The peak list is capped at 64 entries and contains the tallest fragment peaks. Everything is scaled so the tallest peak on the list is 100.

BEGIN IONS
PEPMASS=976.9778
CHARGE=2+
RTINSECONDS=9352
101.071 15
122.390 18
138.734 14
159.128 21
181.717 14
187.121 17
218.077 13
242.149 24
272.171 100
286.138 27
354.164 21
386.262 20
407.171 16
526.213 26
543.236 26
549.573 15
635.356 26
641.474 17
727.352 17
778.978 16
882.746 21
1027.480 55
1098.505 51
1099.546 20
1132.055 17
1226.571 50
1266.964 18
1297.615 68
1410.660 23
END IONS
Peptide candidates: {"GDLQELAQAYNDSYIPR": "90%"}
Modifications: none; Calculated mass: 1951.9276 Da; Matched intensity: 62%; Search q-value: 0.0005; Protein's organism: Physcomitrium patens; Order taken from the database: G1-L3, Q4-E5, Y10-D12, S13-I15, P16-R17
Explained peaks:
y2: 272.171
y5: 635.356
y8: 1027.480
y9: 1098.505
y10: 1226.571
y11: 1297.615
b3: 286.138
b5: 543.236
b7: 727.352
b5-NH3: 526.213
internal LQ: 242.149
imm(Q): 101.071

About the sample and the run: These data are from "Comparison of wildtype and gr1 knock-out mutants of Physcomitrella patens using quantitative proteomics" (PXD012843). The sample derives from Physcomitrium patens. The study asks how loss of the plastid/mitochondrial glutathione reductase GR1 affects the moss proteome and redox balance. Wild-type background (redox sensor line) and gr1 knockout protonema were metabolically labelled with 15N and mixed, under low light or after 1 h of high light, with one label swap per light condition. Sample conditions: material: protonema; treatment: high light; time: 1 h; mixed genotypes: wild type background (plastid roGFP2 sensor line) and gr1 knockout. The peptides result from digestion with trypsin. Instrument: Q Exactive; fragmentation: HCD.